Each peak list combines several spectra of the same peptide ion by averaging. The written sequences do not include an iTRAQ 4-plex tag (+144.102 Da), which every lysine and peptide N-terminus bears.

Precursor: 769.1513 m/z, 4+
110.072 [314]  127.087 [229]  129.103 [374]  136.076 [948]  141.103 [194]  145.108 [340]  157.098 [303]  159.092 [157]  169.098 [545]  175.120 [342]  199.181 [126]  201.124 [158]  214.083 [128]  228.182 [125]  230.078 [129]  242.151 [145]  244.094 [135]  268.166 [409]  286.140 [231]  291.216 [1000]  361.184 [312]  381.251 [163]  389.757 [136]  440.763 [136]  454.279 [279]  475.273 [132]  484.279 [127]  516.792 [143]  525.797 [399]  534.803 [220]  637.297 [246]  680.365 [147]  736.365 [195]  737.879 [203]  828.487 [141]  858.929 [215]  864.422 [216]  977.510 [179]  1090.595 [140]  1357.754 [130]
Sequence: KSQTFSTYQDNQPAVLIQVFEGER
Probability: 0.99
Chemical formula: C131[13C]6H213N35[15N]2O43; Calculated mass: 3072.5760 Da; Share of listed intensity explained: 62%; Cleavages seen: 13 of 23
Peak labels: imm. Y (136.076), PA internal (169.098), PAV internal (268.166), b7-18(2+) (525.797), y1 (175.120), whole tag (145.108), y3 (361.184), y5 (637.297), b7(2+) (534.803), y7 (864.422), b12(2+) (858.929), b10(2+) (737.879), y6 (736.365), PA-28 internal (141.103), y8 (977.510), PAVL internal (381.251), b9(2+) (680.365), IQ internal (242.151), y9 (1090.595), b5(2+) (440.763), QD internal (244.094), b6-18(2+) (475.273), y12 (1357.754), DN internal (230.078), b6(2+) (484.279)

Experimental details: This sample is of Plasmodium falciparum origin. Fragmented by HCD.